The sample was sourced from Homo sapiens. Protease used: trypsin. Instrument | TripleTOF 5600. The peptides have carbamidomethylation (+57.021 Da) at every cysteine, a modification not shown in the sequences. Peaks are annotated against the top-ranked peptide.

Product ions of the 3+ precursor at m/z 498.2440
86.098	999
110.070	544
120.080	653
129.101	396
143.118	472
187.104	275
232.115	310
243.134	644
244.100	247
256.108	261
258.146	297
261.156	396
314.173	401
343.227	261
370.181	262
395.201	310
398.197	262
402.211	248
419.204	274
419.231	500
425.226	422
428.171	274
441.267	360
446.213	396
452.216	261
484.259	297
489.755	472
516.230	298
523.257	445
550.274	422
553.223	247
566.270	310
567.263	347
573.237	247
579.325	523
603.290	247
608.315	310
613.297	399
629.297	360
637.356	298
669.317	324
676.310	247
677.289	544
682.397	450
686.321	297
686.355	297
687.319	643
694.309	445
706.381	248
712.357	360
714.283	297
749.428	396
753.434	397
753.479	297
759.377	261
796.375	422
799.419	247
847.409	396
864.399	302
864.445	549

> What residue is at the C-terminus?
Lysine (K)

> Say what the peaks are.
* 261.156 = y2 +NK
* 419.231 = y4 +GT
* 566.270 = y5 +M[Oxidation]
* 694.309 = y6 +Q
* 516.230 = b5
* 629.297 = b6 +I
* 686.321 = b7 +G
* 799.419 = b8 +L
* 676.310 = y6-H2O
* 677.289 = y6-NH3
* 395.201 = y7-H2O 2+
* 847.409 = y8-NH3
* 86.098 = immonium L/I

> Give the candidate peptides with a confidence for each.
AGQCVIGLQM[Oxidation]GTNK
Confidence: very strong

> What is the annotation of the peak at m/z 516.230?
m/z 516.230 is labelled b5, which refers to the first 5 residues (AGQCV), charge 1+.